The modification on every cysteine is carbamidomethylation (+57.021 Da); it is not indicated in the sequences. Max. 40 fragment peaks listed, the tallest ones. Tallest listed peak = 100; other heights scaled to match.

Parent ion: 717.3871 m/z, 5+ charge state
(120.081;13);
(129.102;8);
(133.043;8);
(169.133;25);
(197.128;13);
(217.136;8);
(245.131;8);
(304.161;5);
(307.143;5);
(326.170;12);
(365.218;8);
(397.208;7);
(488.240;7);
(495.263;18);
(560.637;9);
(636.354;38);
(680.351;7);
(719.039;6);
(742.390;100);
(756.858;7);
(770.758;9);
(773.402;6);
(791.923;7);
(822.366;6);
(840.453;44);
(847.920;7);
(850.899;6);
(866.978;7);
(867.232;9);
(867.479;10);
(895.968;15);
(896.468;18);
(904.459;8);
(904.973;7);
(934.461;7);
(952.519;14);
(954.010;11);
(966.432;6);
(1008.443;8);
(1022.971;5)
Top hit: EPALNEANLSNLKAPLDIPVPDPVKEKEKEER, 0.60; alternatively other, 0.40
Ion assignments: 304.161: y2 | 636.354: y10²⁺ | 742.390: y12²⁺ | 495.263: y12³⁺ | 791.923: y13²⁺ | 840.453: y14²⁺ | 560.637: y14³⁺ | 895.968: b17²⁺ | 952.519: b18²⁺ | 822.366: b8-NH3 | 934.461: b9-H2O | 773.402: b15-NH3²⁺ | 169.133: int PV-CO | 197.128: int PV | 326.170: int PLD | 397.208: int APLD | 896.468: b17²⁺ isotope

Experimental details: Organism: Homo sapiens. Sample conditions: extract: whole proteome; method: triplex SILAC (light/medium/heavy), basic reversed-phase fractionation, Q Exactive; silac mix: light DMSO, medium lenalidomide 1 uM, heavy lenalidomide 10 uM; fraction: 10. The protein sample was treated with trypsin for digestion. Peptide fragmentation: HCD.